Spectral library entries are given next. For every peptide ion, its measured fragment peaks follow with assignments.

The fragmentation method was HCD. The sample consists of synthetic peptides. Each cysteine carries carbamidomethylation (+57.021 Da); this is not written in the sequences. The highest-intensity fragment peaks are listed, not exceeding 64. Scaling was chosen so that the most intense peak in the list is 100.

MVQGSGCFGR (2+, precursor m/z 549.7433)
m/z 101.0708 height 13.2 annotation immonium Q
m/z 102.0550 height 2.3
m/z 104.0527 height 10.5 annotation immonium M
m/z 110.0713 height 2.2
m/z 117.1023 height 2.4
m/z 120.0807 height 2.3 annotation immonium F
m/z 129.1024 height 4.2
m/z 133.0434 height 3.5 annotation immonium C(cam)
m/z 147.1130 height 2.8
m/z 150.0550 height 4.2
m/z 151.0620 height 6.0
m/z 155.1181 height 2.5
m/z 157.0971 height 3.3
m/z 158.1001 height 34.1
m/z 167.0817 height 2.1
m/z 168.0773 height 2.6
m/z 169.0614 height 2.8
m/z 175.1184 height 15.1 annotation y1
m/z 185.0918 height 3.9
m/z 186.0885 height 3.3 annotation int(QG)
m/z 189.0870 height 2.1
m/z 203.1207 height 100.0 annotation a2
m/z 209.0923 height 2.3
m/z 211.1077 height 2.2
m/z 214.0526 height 10.5
m/z 215.1142 height 2.8 annotation y2-NH3
m/z 218.0599 height 2.4 annotation int(GC)
m/z 228.1327 height 4.5 annotation int(VQ)
m/z 231.1166 height 10.0 annotation b2
m/z 232.1397 height 14.8 annotation y2
m/z 244.1655 height 3.7
m/z 249.0894 height 11.4
m/z 255.1094 height 2.7
m/z 256.0918 height 3.3
m/z 280.1120 height 2.4
m/z 288.2020 height 23.7
m/z 305.0913 height 2.9 annotation int(SGC)
m/z 312.1306 height 4.0
m/z 313.1147 height 4.0
m/z 330.1396 height 8.5 annotation int(QGSG)
m/z 362.1809 height 5.4 annotation y3-NH3
m/z 379.2079 height 21.3 annotation y3
m/z 382.1359 height 3.7
m/z 416.6801 height 2.6
m/z 425.6834 height 38.3 annotation y8-H2O²⁺
m/z 473.1401 height 4.9
m/z 517.2733 height 2.5
m/z 522.2149 height 2.5 annotation y4-NH3
m/z 539.2403 height 10.9 annotation y4
m/z 588.3117 height 3.6
m/z 596.2602 height 18.2 annotation y5
m/z 683.2908 height 20.5 annotation y6
m/z 722.3000 height 3.2 annotation y7-H2O
m/z 723.2897 height 5.7 annotation y7-NH3
m/z 740.3121 height 77.7 annotation y7
m/z 749.3274 height 5.6
m/z 750.3253 height 10.1
m/z 833.3311 height 4.2
m/z 848.3919 height 3.6
m/z 849.3964 height 12.0
m/z 850.3685 height 15.5
m/z 851.3474 height 32.7 annotation y8-NH3
m/z 868.3712 height 60.9 annotation y8
m/z 967.4373 height 7.4 annotation y9
How sure: firm, 99%

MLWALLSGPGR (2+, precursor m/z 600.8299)
m/z 104.0524 height 2.7 annotation immonium M
m/z 110.0708 height 2.1
m/z 159.0904 height 22.3 annotation immonium W
m/z 172.1156 height 2.5
m/z 175.1187 height 4.1 annotation y1
m/z 178.2015 height 2.2
m/z 187.0682 height 1.8
m/z 217.1363 height 34.6 annotation a2
m/z 218.1424 height 2.0
m/z 230.1269 height 3.3 annotation int(WA-CO)
m/z 245.1306 height 17.1 annotation b2
m/z 258.1220 height 9.1 annotation int(WA)
m/z 301.1520 height 1.7
m/z 329.1920 height 6.2 annotation y3
m/z 340.8562 height 2.4
m/z 371.2080 height 7.8 annotation int(LWA)
m/z 386.2137 height 33.4 annotation y4
m/z 429.2537 height 4.0
m/z 431.2070 height 15.1 annotation b3
m/z 443.0452 height 1.8
m/z 464.2161 height 2.8
m/z 465.2182 height 16.3
m/z 466.2143 height 6.4
m/z 467.2144 height 18.6
m/z 470.2563 height 6.4 annotation y9-NH3²⁺
m/z 473.2451 height 46.4 annotation y5
m/z 478.7691 height 10.9 annotation y9²⁺
m/z 483.2796 height 2.0
m/z 484.2915 height 4.1 annotation int(LWAL)
m/z 502.2448 height 21.7 annotation b4
m/z 510.2206 height 4.7
m/z 521.5182 height 2.0
m/z 528.2581 height 2.2
m/z 537.2444 height 100.0
m/z 539.3396 height 2.1
m/z 542.3337 height 2.0
m/z 552.8196 height 4.4
m/z 570.3145 height 3.5
m/z 583.2441 height 1.9
m/z 586.2214 height 2.9
m/z 586.3289 height 49.2 annotation y6
m/z 591.8165 height 3.2
m/z 595.3910 height 5.5
m/z 597.3759 height 2.0
m/z 615.3309 height 13.5 annotation b5
m/z 660.3643 height 2.0
m/z 691.0948 height 2.0
m/z 695.1436 height 2.1
m/z 699.4131 height 39.2 annotation y7
m/z 702.3661 height 2.7
m/z 725.1016 height 2.0
m/z 728.4193 height 5.7 annotation b6
m/z 766.7660 height 1.9
m/z 770.4512 height 36.6 annotation y8
m/z 815.4502 height 3.3 annotation b7
m/z 955.4968 height 3.2
m/z 956.5287 height 46.6 annotation y9
m/z 980.1058 height 1.9
m/z 998.9949 height 1.9
m/z 1069.6068 height 3.7 annotation y10
m/z 1091.0548 height 1.9
How sure: firm, 99%

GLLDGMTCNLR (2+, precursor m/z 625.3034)
m/z 102.0547 height 8.0
m/z 110.0705 height 22.8
m/z 116.0954 height 2.9
m/z 119.5729 height 3.5
m/z 120.0801 height 12.6
m/z 127.0866 height 9.0
m/z 129.1019 height 11.7
m/z 133.9058 height 7.4
m/z 136.0751 height 31.3
m/z 143.1176 height 87.4 annotation a2
m/z 146.1957 height 4.0
m/z 147.1122 height 7.5
m/z 155.0811 height 32.7
m/z 158.0907 height 7.6 annotation y1-NH3
m/z 168.1013 height 60.4
m/z 169.1319 height 4.5
m/z 171.1124 height 37.8 annotation b2
m/z 173.1292 height 7.4
m/z 175.1185 height 72.6 annotation y1
m/z 183.1122 height 11.7
m/z 201.1230 height 15.9 annotation int(LD-CO)
m/z 213.0899 height 6.7
m/z 225.3763 height 7.7
m/z 229.1163 height 11.3 annotation int(LD)
m/z 233.1319 height 15.7
m/z 268.1649 height 13.5
m/z 286.1390 height 10.4 annotation int(LDG)
m/z 288.2018 height 10.6 annotation y2
m/z 323.1740 height 9.1
m/z 326.1723 height 8.5
m/z 370.8346 height 7.6
m/z 402.2502 height 10.7 annotation y3
m/z 403.4514 height 7.8
m/z 436.8143 height 7.8
m/z 442.5575 height 7.8
m/z 450.9926 height 8.5
m/z 472.3215 height 8.5
m/z 511.3089 height 7.6
m/z 544.2842 height 7.5
m/z 562.2715 height 14.1 annotation y4
m/z 586.3309 height 7.8
m/z 603.3432 height 10.5
m/z 604.0177 height 7.0
m/z 605.4982 height 7.5
m/z 663.3182 height 49.6 annotation y5
m/z 706.4191 height 8.0
m/z 750.3926 height 9.4
m/z 770.4517 height 10.0
m/z 793.4490 height 13.8
m/z 794.3605 height 13.0 annotation y6
m/z 851.3820 height 99.8 annotation y7
m/z 887.4518 height 10.0
m/z 894.5090 height 15.8
m/z 948.4033 height 11.4 annotation y8-H2O
m/z 966.4097 height 100.0 annotation y8
m/z 981.5278 height 24.7
m/z 1062.4760 height 8.0 annotation y9-NH3
m/z 1064.6185 height 8.4
m/z 1079.4867 height 25.0 annotation y9
m/z 1151.6211 height 16.9
How sure: firm, 99%

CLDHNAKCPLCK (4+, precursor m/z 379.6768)
m/z 110.0714 height 6.0 annotation immonium H
m/z 120.0810 height 7.6
m/z 129.1023 height 23.3 annotation y1-H2O
m/z 133.0431 height 16.8 annotation a1
m/z 147.1124 height 8.4 annotation y1
m/z 159.0763 height 6.6
m/z 185.1274 height 29.3
m/z 187.0715 height 5.8
m/z 229.1002 height 15.1
m/z 241.6396 height 16.4
m/z 246.1267 height 18.8 annotation a2
m/z 249.6096 height 7.4
m/z 259.1436 height 16.6 annotation y4²⁺
m/z 263.6064 height 12.9 annotation b4²⁺
m/z 307.1432 height 34.8 annotation y2
m/z 312.1766 height 5.3
m/z 318.8030 height 6.6
m/z 324.4767 height 5.8
m/z 333.8091 height 13.2 annotation b8³⁺
m/z 339.1581 height 8.5 annotation y5²⁺
m/z 355.5359 height 9.7
m/z 361.2218 height 17.5
m/z 363.6524 height 6.2
m/z 366.1581 height 5.9 annotation b9³⁺
m/z 370.9160 height 10.1
m/z 371.1711 height 18.0
m/z 373.1844 height 8.1
m/z 373.8878 height 7.5
m/z 375.1743 height 49.9 annotation parent-H2O⁴⁺
m/z 375.4217 height 100.0 annotation parent-NH3⁴⁺
m/z 375.6718 height 65.5 annotation parent-NH3⁴⁺ M+1
m/z 376.5201 height 11.0 annotation y9³⁺
m/z 394.5213 height 11.0
m/z 408.8593 height 6.6
m/z 409.1864 height 5.9
m/z 414.8623 height 54.9 annotation y10³⁺
m/z 420.2293 height 6.0 annotation y3
m/z 433.7526 height 8.8
m/z 437.1850 height 5.5
m/z 438.7224 height 12.6 annotation y7²⁺
m/z 439.2326 height 5.3
m/z 444.2261 height 6.2
m/z 452.5562 height 43.1 annotation y11³⁺
m/z 464.2626 height 5.6
m/z 468.2504 height 5.7
m/z 470.5625 height 5.6
m/z 470.7657 height 6.9
m/z 476.2954 height 13.0
m/z 482.2718 height 37.9
m/z 484.2780 height 8.6
m/z 487.2276 height 6.5 annotation y8-NH3²⁺
m/z 491.6964 height 18.6 annotation b8-NH3²⁺
m/z 495.7464 height 29.6 annotation y8²⁺
m/z 500.2219 height 25.8
m/z 500.8925 height 14.2
m/z 511.8163 height 17.8
m/z 517.2800 height 38.4 annotation y4
m/z 526.2123 height 15.5 annotation b4
m/z 540.2213 height 12.2 annotation b9-NH3²⁺
m/z 544.2247 height 26.2
m/z 573.2587 height 11.2
m/z 621.7905 height 5.5 annotation y10²⁺
m/z 672.2952 height 5.5
m/z 677.3107 height 9.6 annotation y5
How sure: firm, 99%

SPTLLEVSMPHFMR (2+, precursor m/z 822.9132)
m/z 110.0712 height 6.5 annotation immonium H
m/z 136.0752 height 4.6
m/z 147.1124 height 5.4
m/z 157.0970 height 30.2 annotation a2
m/z 171.1126 height 4.8 annotation int(PT-CO)
m/z 175.1179 height 12.5 annotation y1
m/z 181.0961 height 10.4 annotation int(PT-H2O)
m/z 185.0910 height 25.2 annotation b2
m/z 187.1432 height 8.0 annotation int(TL-CO)
m/z 197.1274 height 5.7 annotation int(TL-H2O)
m/z 199.1071 height 15.7 annotation int(PT)
m/z 199.1794 height 6.9 annotation int(LL-CO)
m/z 201.1224 height 9.3 annotation int(EV-CO)
m/z 215.1390 height 14.1 annotation int(TL)
m/z 217.0818 height 5.7
m/z 224.1024 height 11.0
m/z 227.1729 height 7.0 annotation int(LL)
m/z 229.1176 height 9.0 annotation int(EV)
m/z 235.1184 height 24.2 annotation int(PH)
m/z 242.1114 height 8.5
m/z 243.1332 height 8.4 annotation int(LE)
m/z 250.1176 height 11.6
m/z 258.1449 height 9.4 annotation a3
m/z 268.1287 height 59.4 annotation b3-H2O
m/z 286.1387 height 36.1 annotation b3
m/z 294.1798 height 16.5 annotation int(PTL-H2O)
m/z 306.1577 height 7.2 annotation y2
m/z 312.1916 height 15.6 annotation int(PTL)
m/z 318.1449 height 4.7 annotation int(VSM)
m/z 336.1909 height 5.9
m/z 353.2163 height 8.4
m/z 354.1983 height 7.6
m/z 363.2031 height 12.4
m/z 371.2286 height 17.4 annotation a4
m/z 381.2126 height 38.5 annotation b4-H2O
m/z 382.1828 height 9.4 annotation int(PHF)
m/z 399.2227 height 26.4 annotation b4
m/z 453.2265 height 7.0 annotation y3
m/z 484.3150 height 9.3 annotation a5
m/z 505.1952 height 4.7
m/z 512.3081 height 6.6 annotation b5
m/z 513.2169 height 5.5
m/z 530.2520 height 6.6
m/z 573.2610 height 8.8 annotation y4-NH3
m/z 590.2845 height 7.1 annotation y4
m/z 627.2997 height 7.3
m/z 635.1862 height 4.9
m/z 641.3456 height 8.5 annotation b6
m/z 658.3708 height 5.2
m/z 670.3123 height 31.9 annotation y5-NH3
m/z 687.3375 height 58.6 annotation y5
m/z 818.3699 height 23.6 annotation y6
m/z 888.3851 height 5.3 annotation y7-NH3
m/z 905.4095 height 75.4 annotation y7
m/z 987.4620 height 4.8
m/z 1004.4755 height 78.8 annotation y8
m/z 1115.5184 height 7.4 annotation y9-H2O
m/z 1116.4985 height 9.5 annotation y9-NH3
m/z 1133.5223 height 100.0 annotation y9
m/z 1228.6271 height 5.7
m/z 1229.5724 height 5.1 annotation y10-NH3
m/z 1246.6014 height 81.8 annotation y10
m/z 1359.6857 height 23.0 annotation y11
m/z 1460.7498 height 17.6
How sure: firm, 99%